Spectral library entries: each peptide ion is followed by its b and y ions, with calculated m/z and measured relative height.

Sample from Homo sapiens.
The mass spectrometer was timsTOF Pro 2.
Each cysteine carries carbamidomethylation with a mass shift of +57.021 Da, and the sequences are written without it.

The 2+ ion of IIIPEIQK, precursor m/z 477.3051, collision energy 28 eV
227.175 <14> [b(2)]
275.171 <7> [y(2)]
340.259 <5> [b(3)]
388.255 <12> [y(3)]
437.312 <6> [b(4)]
517.298 <3> [y(4)]
566.355 <4> [b(5)]
614.351 <100> [y(5)]
679.439 <4> [b(6)]
727.435 <60> [y(6)]
840.519 <9> [y(7)]

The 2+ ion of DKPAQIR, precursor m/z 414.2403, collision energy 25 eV
244.129 <5> [b(2)]
288.203 <2> [y(2)]
416.262 <6> [y(3)]
487.299 <11> [y(4)]
584.352 <100> [y(5)]
712.446 <4> [y(6)]

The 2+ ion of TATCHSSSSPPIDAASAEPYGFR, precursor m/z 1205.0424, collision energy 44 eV
745.293 <42> [b(7)]
768.367 <73> [y(6)]
832.325 <100> [b(8)]
919.357 <53> [b(9)]
1068.511 <16> [y(10)]
1341.574 <63> [b(13)]

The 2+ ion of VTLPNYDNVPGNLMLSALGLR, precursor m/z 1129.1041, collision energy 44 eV
314.207 <84> [b(3)]
345.224 <22> [y(3)]
529.346 <100> [y(5)]
688.366 <71> [b(6)]
860.502 <20> [y(8)]
917.436 <22> [b(8)]
1016.505 <27> [b(9)]
1113.557 <41> [b(10)]
1241.703 <45> [y(12)]

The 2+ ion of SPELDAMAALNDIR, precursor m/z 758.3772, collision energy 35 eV
288.203 <37> [y(2)]
314.135 <59> [b(3)]
403.230 <40> [y(3)]
427.219 <28> [b(4)]
517.273 <36> [y(4)]
542.246 <61> [b(5)]
613.283 <100> [b(6)]
630.357 <28> [y(5)]
701.394 <72> [y(6)]
744.323 <67> [b(7)]
772.431 <42> [y(7)]
815.360 <36> [b(8)]
886.398 <31> [b(9)]
903.472 <52> [y(8)]
974.509 <32> [y(9)]
999.482 <26> [b(10)]
1089.536 <40> [y(10)]
1113.525 <16> [b(11)]
1202.620 <54> [y(11)]
1331.662 <24> [y(12)]

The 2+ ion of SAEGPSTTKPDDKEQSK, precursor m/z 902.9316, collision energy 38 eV
491.246 <100> [y(4)]
619.341 <85> [y(5)]
731.321 <12> [b(8)]
734.368 <56> [y(6)]
849.395 <83> [y(7)]
859.416 <12> [b(9)]
946.448 <82> [y(8)]
1071.495 <28> [b(11)]
1186.522 <28> [b(12)]
1443.660 <59> [b(14)]

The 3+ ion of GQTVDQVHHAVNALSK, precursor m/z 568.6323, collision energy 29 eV
234.145 <20> [y(2)]
287.135 <21> [b(3)]
418.266 <9> [y(4)]
488.770 <16> [y(9)^2]
501.230 <15> [b(5)]
532.309 <13> [y(5)]
537.260 <8> [b(10)^2]
538.304 <18> [y(10)^2]
586.794 <20> [b(11)^2]
602.333 <18> [y(11)^2]
631.377 <20> [y(6)]
659.847 <61> [y(12)^2]
679.334 <19> [b(13)^2]
702.414 <10> [y(7)]
709.381 <100> [y(13)^2]
728.357 <14> [b(7)]
759.905 <55> [y(14)^2]
839.473 <14> [y(8)]
976.532 <14> [y(9)]
1075.601 <7> [y(10)]

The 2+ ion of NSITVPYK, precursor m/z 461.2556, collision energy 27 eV
310.176 <19> [y(2)]
315.166 <11> [b(3)]
407.229 <100> [y(3)]
416.214 <16> [b(4)]
506.297 <13> [y(4)]
515.282 <8> [b(5)]
607.345 <59> [y(5)]
720.429 <43> [y(6)]
775.398 <10> [b(7)]
807.461 <21> [y(7)]

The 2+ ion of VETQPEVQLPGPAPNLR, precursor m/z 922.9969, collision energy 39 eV
229.118 <23> [b(2)]
288.203 <18> [y(2)]
330.166 <23> [b(3)]
458.225 <21> [b(4)]
499.299 <29> [y(4)]
555.277 <8> [b(5)]
570.336 <24> [y(5)]
667.389 <26> [y(6)]
684.320 <20> [b(6)]
724.410 <20> [y(7)]
783.388 <33> [b(7)]
821.463 <100> [y(8)]
911.447 <19> [b(8)]
934.547 <16> [y(9)]
1024.531 <94> [b(9)]
1062.605 <20> [y(10)]
1121.584 <9> [b(10)]
1161.674 <23> [y(11)]
1178.605 <8> [b(11)]
1275.658 <9> [b(12)]
1290.716 <10> [y(12)]
1387.769 <22> [y(13)]

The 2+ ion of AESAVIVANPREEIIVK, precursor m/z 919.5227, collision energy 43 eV
359.156 <35> [b(4)]
359.265 <60> [y(3)]
458.225 <45> [b(5)]
571.309 <100> [b(6)]
670.377 <33> [b(7)]
730.435 <36> [y(6)]
741.414 <49> [b(8)]
983.588 <20> [y(8)]
1097.631 <40> [y(9)]
1267.737 <25> [y(11)]
1380.821 <22> [y(12)]
1592.864 <27> [b(15)]

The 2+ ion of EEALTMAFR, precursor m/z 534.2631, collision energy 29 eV
322.187 <8> [y(2)]
330.130 <40> [b(3)]
393.224 <30> [y(3)]
524.265 <49> [y(4)]
625.313 <100> [y(5)]
738.397 <57> [y(6)]
809.434 <71> [y(7)]
938.476 <55> [y(8)]